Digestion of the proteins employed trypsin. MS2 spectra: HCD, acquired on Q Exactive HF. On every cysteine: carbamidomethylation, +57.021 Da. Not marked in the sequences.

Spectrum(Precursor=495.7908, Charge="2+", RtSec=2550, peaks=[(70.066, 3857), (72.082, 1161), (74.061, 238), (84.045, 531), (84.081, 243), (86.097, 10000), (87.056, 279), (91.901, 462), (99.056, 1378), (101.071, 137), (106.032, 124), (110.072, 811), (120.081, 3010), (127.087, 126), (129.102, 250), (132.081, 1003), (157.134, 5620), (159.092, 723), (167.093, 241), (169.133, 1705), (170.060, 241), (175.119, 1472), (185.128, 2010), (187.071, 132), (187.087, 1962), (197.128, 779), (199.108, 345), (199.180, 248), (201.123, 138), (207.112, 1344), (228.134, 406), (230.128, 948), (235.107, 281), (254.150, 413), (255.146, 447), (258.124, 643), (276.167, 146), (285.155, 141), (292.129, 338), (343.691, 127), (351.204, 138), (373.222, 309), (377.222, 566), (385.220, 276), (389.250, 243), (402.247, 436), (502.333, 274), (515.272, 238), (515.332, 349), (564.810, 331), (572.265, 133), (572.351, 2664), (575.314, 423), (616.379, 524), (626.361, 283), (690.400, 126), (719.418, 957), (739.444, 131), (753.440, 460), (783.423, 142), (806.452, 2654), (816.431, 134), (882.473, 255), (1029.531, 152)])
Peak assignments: y1 +R = 175.119; y3 +NL = 402.247; y4 +I = 515.332; y5 +G = 572.351; y6 +F = 719.418; y7 +S = 806.452; b2 +AL = 185.128; y3-NH3 = 385.220; b3-H2O = 254.150; a2 = 157.134; int LS = 201.123; int SF-CO = 207.112; int IN = 228.134; int SF = 235.107; int GIN = 285.155; int SFG = 292.129; imm L/I = 86.097; imm N = 87.056; imm F = 120.081
Best match: ALSFGINLR (0.99)
Modifications: none
Precursor error: +1.2 ppm
Explained intensity: 58%
Backbone bonds with an ion: 6 of 8